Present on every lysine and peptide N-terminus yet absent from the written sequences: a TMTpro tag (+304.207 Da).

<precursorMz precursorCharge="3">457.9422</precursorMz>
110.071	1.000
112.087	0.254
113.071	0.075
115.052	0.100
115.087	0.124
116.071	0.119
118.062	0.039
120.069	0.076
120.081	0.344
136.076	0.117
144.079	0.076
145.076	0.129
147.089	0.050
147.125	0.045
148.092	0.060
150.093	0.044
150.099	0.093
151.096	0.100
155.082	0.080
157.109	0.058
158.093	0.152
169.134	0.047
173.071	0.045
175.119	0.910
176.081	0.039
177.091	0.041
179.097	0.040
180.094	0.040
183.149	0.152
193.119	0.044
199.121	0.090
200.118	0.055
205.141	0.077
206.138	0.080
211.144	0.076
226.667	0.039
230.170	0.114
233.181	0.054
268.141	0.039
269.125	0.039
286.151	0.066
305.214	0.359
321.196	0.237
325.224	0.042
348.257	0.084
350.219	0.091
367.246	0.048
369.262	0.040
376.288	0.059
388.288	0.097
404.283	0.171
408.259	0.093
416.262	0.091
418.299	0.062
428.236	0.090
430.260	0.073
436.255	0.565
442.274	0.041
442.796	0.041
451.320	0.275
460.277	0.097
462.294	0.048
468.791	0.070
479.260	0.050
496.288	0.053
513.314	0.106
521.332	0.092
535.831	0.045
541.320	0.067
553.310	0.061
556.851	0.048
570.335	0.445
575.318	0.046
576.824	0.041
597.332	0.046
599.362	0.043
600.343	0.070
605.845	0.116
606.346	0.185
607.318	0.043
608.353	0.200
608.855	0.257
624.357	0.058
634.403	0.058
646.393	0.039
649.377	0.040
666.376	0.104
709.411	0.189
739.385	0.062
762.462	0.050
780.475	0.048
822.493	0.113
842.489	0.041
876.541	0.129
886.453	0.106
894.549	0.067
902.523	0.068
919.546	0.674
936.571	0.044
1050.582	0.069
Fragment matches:
  175.119 y1
  416.262 y3
  513.314 y4
  570.335 y5
  936.571 y8
  468.791 y8 2+
  436.255 b1
  646.393 b3
  430.260 b5 2+
  599.362 b8 2+
  157.109 y1-H2O
  158.093 y1-NH3
  286.151 y2-NH3
  496.288 y4-NH3
  553.310 y5-NH3
  709.411 y6-NH3
  822.493 y7-NH3
  919.546 y8-NH3
  460.277 y8-NH3 2+
  842.489 b5-NH3
  408.259 a1
  367.246 int(PLR)
  634.403 int(PLRGPL)
  112.087 Imm-R-NH3
  305.214 cleaved tag
Peptide call: MPLRGPLQR
Estimated confidence: 99%
Mods: only the fixed ones
Mass error: -6.8 ppm
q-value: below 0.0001
Protein: Protein MAK16 homolog (MAK16, Q9BXY0)
Location: 270-278
Measured neutral mass: 1370.805 Da
Order taken from the database: P2-L3, L7-Q8

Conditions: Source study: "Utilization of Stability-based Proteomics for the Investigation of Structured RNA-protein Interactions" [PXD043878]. Sample from Homo sapiens. Experimental condition: strain: LNCaP; material: nuclear lysate. Cleavage enzyme: trypsin. Spectra were acquired by HCD fragmentation; the instrument was Orbitrap Exploris 480.